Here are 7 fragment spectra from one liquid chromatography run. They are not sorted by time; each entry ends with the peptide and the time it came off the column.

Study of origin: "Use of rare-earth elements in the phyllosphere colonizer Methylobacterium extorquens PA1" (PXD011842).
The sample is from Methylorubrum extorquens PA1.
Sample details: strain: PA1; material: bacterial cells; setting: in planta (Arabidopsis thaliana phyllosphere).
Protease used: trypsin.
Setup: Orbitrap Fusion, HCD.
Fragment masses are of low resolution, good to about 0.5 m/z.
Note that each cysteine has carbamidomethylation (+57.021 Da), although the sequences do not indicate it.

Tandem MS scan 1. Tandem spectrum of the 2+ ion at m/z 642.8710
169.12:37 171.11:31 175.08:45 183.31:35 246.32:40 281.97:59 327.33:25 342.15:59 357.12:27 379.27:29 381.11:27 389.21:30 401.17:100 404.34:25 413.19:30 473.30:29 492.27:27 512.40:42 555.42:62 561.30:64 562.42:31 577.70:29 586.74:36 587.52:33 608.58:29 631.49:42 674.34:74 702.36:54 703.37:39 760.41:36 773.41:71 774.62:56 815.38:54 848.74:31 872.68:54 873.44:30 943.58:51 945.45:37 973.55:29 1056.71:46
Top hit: MPLAVVLPSTTR
Confidence: near certain
Next best: none close
Fragment ions:
169.12 37 ?
171.11 31 ?
175.08 45 y1
183.31 35 ?
246.32 40 ?
281.97 59 ?
327.33 25 ?
342.15 59 b3
357.12 27 ?
379.27 29 ?
381.11 27 ?
389.21 30 ?
401.17 100 ?
404.34 25 ?
413.19 30 b4
473.30 29 ?
492.27 27 ?
512.40 42 b5
555.42 62 ?
561.30 64 y5
562.42 31 y5 M+1
577.70 29 y11²⁺
586.74 36 ?
587.52 33 ?
608.58 29 ?
631.49 42 ?
674.34 74 y6
702.36 54 ?
703.37 39 ?
760.41 36 ?
773.41 71 y7
774.62 56 ?
815.38 54 ?
848.74 31 ?
872.68 54 y8
873.44 30 ?
943.58 51 y9
945.45 37 ?
973.55 29 ?
1056.71 46 y10
Retention time: 68.7 min

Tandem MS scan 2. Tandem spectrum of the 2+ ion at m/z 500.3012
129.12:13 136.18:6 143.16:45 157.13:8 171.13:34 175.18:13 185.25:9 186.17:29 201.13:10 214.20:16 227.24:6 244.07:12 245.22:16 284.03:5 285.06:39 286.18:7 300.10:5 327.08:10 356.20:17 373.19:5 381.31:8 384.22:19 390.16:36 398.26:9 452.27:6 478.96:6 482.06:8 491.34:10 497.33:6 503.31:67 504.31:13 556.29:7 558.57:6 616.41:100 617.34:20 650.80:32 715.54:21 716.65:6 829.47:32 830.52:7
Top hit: AVNVLITNR
Confidence: near certain
Next best: none close
Fragment ions:
129.12 13 ?
136.18 6 ?
143.16 45 a2
157.13 8 y1-H2O
171.13 34 b2
175.18 13 y1
185.25 9 ?
186.17 29 ?
201.13 10 ?
214.20 16 ?
227.24 6 ?
244.07 12 ?
245.22 16 ?
284.03 5 ?
285.06 39 b3
286.18 7 ?
300.10 5 ?
327.08 10 ?
356.20 17 a4
373.19 5 y3-NH3
381.31 8 ?
384.22 19 b4
390.16 36 y3
398.26 9 ?
452.27 6 ?
478.96 6 ?
482.06 8 ?
491.34 10 precursor-H2O²⁺
497.33 6 b5
503.31 67 y4
504.31 13 y4 M+1
556.29 7 ?
558.57 6 ?
616.41 100 y5
617.34 20 y5 M+1
650.80 32 ?
715.54 21 y6
716.65 6 y6 M+1
829.47 32 y7
830.52 7 y7 M+1
Retention time: 40.1 min

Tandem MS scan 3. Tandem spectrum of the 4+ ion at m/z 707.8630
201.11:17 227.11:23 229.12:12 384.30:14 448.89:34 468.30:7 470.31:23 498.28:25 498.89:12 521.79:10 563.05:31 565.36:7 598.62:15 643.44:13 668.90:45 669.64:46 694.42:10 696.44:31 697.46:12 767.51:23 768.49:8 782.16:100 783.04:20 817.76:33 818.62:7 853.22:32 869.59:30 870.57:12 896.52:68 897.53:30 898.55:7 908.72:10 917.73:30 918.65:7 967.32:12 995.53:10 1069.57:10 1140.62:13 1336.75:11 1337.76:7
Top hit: RIAEPEAEVEAAPEPVAAEPEPAAEKK
Confidence: near certain
Next best: none close
Fragment ions:
201.11 17 ?
227.11 23 ?
229.12 12 ?
384.30 14 b7²⁺
448.89 34 b8²⁺
468.30 7 ?
470.31 23 b4
498.28 25 b9²⁺
498.89 12 ?
521.79 10 y15³⁺
563.05 31 b10²⁺
565.36 7 ?
598.62 15 b11²⁺
643.44 13 y6
668.90 45 y13²⁺
669.64 46 ?
694.42 10 ?
696.44 31 b6
697.46 12 b6 M+1
767.51 23 b7
768.49 8 b7 M+1
782.16 100 y15²⁺
783.04 20 ?
817.76 33 y16²⁺
818.62 7 ?
853.22 32 y17²⁺
869.59 30 y8
870.57 12 y8 M+1
896.52 68 b8
897.53 30 b8 M+1
898.55 7 ?
908.72 10 y18-H2O²⁺
917.73 30 y18²⁺
918.65 7 ?
967.32 12 y19²⁺
995.53 10 b9
1069.57 10 y10
1140.62 13 y11
1336.75 11 y13 or y26²⁺
1337.76 7 ?
Retention time: 43.5 min

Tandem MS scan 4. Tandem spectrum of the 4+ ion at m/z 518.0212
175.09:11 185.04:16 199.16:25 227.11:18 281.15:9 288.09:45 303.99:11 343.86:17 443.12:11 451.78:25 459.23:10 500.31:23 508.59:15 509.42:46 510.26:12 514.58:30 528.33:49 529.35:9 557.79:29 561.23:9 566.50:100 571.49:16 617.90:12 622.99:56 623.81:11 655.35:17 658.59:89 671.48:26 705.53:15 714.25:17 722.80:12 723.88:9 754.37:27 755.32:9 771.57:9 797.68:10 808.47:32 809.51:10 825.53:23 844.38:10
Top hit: ERLEPEALNDTDRLELR
Confidence: near certain
Next best: none close
Fragment ions:
175.09 11 y1
185.04 16 ?
199.16 25 ?
227.11 18 ?
281.15 9 ?
288.09 45 y2
303.99 11 ?
343.86 17 y5²⁺
443.12 11 ?
451.78 25 y7²⁺
459.23 10 ?
500.31 23 a4 or y8-H2O²⁺
508.59 15 ?
509.42 46 y8²⁺
510.26 12 ?
514.58 30 ?
528.33 49 b4
529.35 9 b4 M+1
557.79 29 ?
561.23 9 ?
566.50 100 y9²⁺
571.49 16 ?
617.90 12 ?
622.99 56 y10²⁺
623.81 11 ?
655.35 17 ?
658.59 89 y11²⁺
671.48 26 ?
705.53 15 ?
714.25 17 ?
722.80 12 y12²⁺
723.88 9 ?
754.37 27 b6
755.32 9 b6 M+1
771.57 9 y13²⁺
797.68 10 ?
808.47 32 b7-NH3
809.51 10 b7-NH3 M+1
825.53 23 b7
844.38 10 ?
Retention time: 50.8 min

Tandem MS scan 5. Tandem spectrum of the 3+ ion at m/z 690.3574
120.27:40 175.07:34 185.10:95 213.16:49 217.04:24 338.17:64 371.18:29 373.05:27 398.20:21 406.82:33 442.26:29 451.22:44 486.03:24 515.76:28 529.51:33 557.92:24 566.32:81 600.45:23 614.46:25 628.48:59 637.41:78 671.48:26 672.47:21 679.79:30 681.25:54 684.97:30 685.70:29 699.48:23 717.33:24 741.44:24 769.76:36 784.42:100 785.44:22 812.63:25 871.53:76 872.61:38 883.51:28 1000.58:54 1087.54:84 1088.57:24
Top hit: VLDSAAAIAAVSESFADIYR
Confidence: near certain
Next best: none close
Fragment ions:
120.27 40 F immonium
175.07 34 y1
185.10 95 a2
213.16 49 b2
217.04 24 ?
338.17 64 y2
371.18 29 ?
373.05 27 ?
398.20 21 ?
406.82 33 ?
442.26 29 b10²⁺
451.22 44 y3
486.03 24 ?
515.76 28 ?
529.51 33 ?
557.92 24 ?
566.32 81 y4
600.45 23 ?
614.46 25 ?
628.48 59 b7
637.41 78 y5
671.48 26 ?
672.47 21 ?
679.79 30 ?
681.25 54 ?
684.97 30 ?
685.70 29 ?
699.48 23 ?
717.33 24 b15²⁺
741.44 24 b8
769.76 36 ?
784.42 100 y6
785.44 22 y6 M+1
812.63 25 ?
871.53 76 y7 or y17²⁺
872.61 38 ?
883.51 28 b10
1000.58 54 y8
1087.54 84 y9
1088.57 24 y9 M+1
Retention time: 106.1 min

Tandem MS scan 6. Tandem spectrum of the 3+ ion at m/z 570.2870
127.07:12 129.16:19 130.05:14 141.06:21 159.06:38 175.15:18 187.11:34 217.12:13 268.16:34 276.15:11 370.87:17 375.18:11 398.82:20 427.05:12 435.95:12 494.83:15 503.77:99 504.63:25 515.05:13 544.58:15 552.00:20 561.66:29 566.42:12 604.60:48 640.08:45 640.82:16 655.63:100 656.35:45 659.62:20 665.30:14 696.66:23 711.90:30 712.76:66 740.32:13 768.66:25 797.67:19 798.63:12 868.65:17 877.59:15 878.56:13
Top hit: GEMLAAMQSMGVKVEK
Confidence: near certain
Next best: none close
Fragment ions:
127.07 12 ?
129.16 19 ?
130.05 14 ?
141.06 21 ?
159.06 38 a2
175.15 18 ?
187.11 34 b2
217.12 13 ?
268.16 34 ?
276.15 11 y2
370.87 17 ?
375.18 11 y3
398.82 20 ?
427.05 12 ?
435.95 12 ?
494.83 15 ?
503.77 99 y9²⁺
504.63 25 ?
515.05 13 ?
544.58 15 ?
552.00 20 ?
561.66 29 ?
566.42 12 ?
604.60 48 y11²⁺
640.08 45 y12²⁺
640.82 16 ?
655.63 100 ?
656.35 45 ?
659.62 20 y6
665.30 14 ?
696.66 23 y13²⁺
711.90 30 ?
712.76 66 ?
740.32 13 ?
768.66 25 ?
797.67 19 ?
798.63 12 ?
868.65 17 ?
877.59 15 y8
878.56 13 ?
Retention time: 58.0 min

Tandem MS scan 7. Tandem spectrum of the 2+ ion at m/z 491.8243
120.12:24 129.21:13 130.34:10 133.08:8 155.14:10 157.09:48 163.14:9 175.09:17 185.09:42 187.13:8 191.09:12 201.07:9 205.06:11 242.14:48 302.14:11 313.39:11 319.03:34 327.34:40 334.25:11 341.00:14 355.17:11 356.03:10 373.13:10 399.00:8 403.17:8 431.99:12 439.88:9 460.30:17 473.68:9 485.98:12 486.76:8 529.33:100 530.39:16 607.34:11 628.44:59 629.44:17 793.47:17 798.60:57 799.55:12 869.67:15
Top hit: LAGLVGLIAR
Confidence: near certain
Next best: none close
Fragment ions:
120.12 24 ?
129.21 13 ?
130.34 10 ?
133.08 8 ?
155.14 10 ?
157.09 48 a2
163.14 9 ?
175.09 17 y1
185.09 42 b2
187.13 8 ?
191.09 12 ?
201.07 9 ?
205.06 11 ?
242.14 48 b3
302.14 11 ?
313.39 11 ?
319.03 34 ?
327.34 40 ?
334.25 11 ?
341.00 14 ?
355.17 11 b4
356.03 10 ?
373.13 10 ?
399.00 8 ?
403.17 8 ?
431.99 12 ?
439.88 9 ?
460.30 17 ?
473.68 9 ?
485.98 12 ?
486.76 8 ?
529.33 100 y5
530.39 16 y5 M+1
607.34 11 ?
628.44 59 y6
629.44 17 y6 M+1
793.47 17 ?
798.60 57 y8
799.55 12 y8 M+1
869.67 15 y9
Retention time: 71.8 min